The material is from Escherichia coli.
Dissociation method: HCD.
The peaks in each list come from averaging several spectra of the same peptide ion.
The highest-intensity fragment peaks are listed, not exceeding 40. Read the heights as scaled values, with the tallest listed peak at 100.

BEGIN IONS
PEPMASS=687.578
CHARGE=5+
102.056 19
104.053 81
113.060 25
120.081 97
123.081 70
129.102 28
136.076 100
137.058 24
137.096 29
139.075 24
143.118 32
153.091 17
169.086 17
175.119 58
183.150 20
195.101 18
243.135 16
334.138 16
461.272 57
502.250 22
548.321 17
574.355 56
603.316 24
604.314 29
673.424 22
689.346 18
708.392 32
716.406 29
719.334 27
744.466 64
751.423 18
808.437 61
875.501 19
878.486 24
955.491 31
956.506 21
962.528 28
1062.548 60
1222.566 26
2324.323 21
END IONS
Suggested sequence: APEPVTLVAIGPLTNIALLLSQC[Carbamidomethyl]PEC[Carbamidomethyl]KPYIR (60%)
Marked peaks:
| m/z | ion |
|---|---|
| 136.076 | imm Y |
| 1062.548 | y8 |
| 175.119 | y1 |
| 708.392 | b7 |
| 719.334 | y11^2 |
| 1222.566 | y9 |
| 878.486 | b9 |
| 102.056 | imm E |
| 548.321 | y4 |